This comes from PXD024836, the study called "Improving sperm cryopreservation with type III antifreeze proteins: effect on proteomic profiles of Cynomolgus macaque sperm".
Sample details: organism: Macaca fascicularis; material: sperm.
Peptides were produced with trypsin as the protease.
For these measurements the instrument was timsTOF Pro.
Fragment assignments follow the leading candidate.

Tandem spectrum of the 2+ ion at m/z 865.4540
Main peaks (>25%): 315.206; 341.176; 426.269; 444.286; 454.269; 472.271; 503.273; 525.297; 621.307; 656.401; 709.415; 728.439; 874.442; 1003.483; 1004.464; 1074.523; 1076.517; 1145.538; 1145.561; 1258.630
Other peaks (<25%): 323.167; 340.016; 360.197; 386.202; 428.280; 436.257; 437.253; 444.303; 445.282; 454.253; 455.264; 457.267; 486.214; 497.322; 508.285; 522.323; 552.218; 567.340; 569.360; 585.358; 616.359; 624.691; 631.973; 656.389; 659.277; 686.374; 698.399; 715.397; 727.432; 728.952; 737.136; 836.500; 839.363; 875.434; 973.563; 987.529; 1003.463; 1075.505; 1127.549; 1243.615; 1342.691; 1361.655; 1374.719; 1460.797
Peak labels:
503.273 → y4
616.359 → y5 +I
874.442 → y7 +EE
1003.483 → y8 +E
1074.523 → y9 +A
1145.561 → y10 +A
1258.630 → y11 +L
686.374 → y12^2 +L
472.271 → b5
585.358 → b6 +L
656.401 → b7 +A
727.432 → b8 +A
1342.691 → b13
1127.549 → y10-18
621.307 → y11-17^2
341.176 → b4-18
454.269 → b5-18
567.340 → b6-18
709.415 → b8-18
486.214 → int EIN(deam)Q
Peptide call: SAISLLAAEEEIN(deam)QLK (65%); else SAISLLAAEEEINQ(deam)LK (30%)